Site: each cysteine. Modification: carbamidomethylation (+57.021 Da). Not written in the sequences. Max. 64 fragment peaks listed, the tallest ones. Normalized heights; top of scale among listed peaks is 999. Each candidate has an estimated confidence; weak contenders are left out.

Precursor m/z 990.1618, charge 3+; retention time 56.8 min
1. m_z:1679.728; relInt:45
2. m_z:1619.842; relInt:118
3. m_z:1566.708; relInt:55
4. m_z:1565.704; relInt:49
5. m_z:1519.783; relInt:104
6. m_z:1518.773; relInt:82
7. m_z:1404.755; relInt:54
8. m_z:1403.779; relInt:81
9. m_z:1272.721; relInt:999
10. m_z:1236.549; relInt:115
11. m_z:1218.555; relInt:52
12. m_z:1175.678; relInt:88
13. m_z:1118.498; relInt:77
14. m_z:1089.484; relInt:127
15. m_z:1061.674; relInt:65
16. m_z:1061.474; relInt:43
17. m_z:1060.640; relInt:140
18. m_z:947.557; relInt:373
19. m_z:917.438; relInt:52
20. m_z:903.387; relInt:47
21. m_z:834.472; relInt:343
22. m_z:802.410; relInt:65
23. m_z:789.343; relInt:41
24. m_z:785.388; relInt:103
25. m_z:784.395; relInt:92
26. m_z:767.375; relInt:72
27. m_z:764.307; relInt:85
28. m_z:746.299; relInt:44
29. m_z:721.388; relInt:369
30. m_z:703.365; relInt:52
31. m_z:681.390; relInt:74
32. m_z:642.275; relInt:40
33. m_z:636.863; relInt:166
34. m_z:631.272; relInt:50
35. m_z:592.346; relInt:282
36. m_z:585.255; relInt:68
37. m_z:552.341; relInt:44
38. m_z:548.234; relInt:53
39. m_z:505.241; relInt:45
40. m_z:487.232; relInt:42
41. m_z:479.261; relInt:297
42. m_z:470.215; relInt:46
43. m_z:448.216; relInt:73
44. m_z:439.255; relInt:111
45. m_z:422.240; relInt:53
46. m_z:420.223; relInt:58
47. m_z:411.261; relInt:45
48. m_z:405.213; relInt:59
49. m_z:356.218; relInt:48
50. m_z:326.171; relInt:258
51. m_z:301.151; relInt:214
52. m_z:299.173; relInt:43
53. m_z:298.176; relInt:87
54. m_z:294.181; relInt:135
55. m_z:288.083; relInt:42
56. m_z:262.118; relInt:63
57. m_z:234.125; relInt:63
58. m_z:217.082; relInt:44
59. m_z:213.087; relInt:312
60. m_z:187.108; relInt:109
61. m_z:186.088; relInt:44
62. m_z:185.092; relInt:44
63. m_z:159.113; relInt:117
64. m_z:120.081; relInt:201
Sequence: SVNFGPTVDGDFLTDMPDILLELGQFK - 99%
Theoretical neutral mass: 2967.4576 Da
Cleavages seen: 20 of 26
From protein: Cholinesterase (BCHE, P06276)
Location: 315-341
Taxon: Homo sapiens
Measured neutral mass: 2967.464 Da
Order taken from the database: S1-V2, P6-V8, G10-D11, T14-D15, F26-K27
Fragment ions:
* 294.181 = y2 +FK
* 422.240 = y3 +Q
* 479.261 = y4 +G
* 592.346 = y5 +L
* 721.388 = y6 +E
* 834.472 = y7 +L
* 947.557 = y8 +L
* 1060.640 = y9 +I
* 1175.678 = y10 +D
* 1272.721 = y11 +P
* 636.863 = y11²⁺
* 1619.842 = y14 +TDM
* 187.108 = b2 +SV
* 301.151 = b3 +N
* 448.216 = b4 +F
* 505.241 = b5 +G
* 802.410 = b8 +PTV
* 917.438 = b9 +D
* 1089.484 = b11 +GD
* 1236.549 = b12 +F
* 1565.704 = b15 +LTD
* 405.213 = y3-NH3
* 487.232 = b5-H2O
* 784.395 = b8-H2O
* 785.388 = b8-NH3
* 1679.728 = b16-NH3
* 159.113 = a2
* 420.223 = a4
* 185.092 = int PD-CO
* 186.088 = int GQ
* 213.087 = int PD
* 217.082 = int TD
* 234.125 = int NF-CO
* 262.118 = int NF
* 288.083 = int DGD
* 298.176 = int PTV
* 299.173 = int LGQ
* 326.171 = int PDI
* 356.218 = int LLE
* 439.255 = int PDIL
* 552.341 = int PDILL
* 585.255 = int PTVDGD
* 120.081 = immonium F
* 1566.708 = b15 13C

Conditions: This sample is of Homo sapiens origin. The spectra were recorded with HCD fragmentation.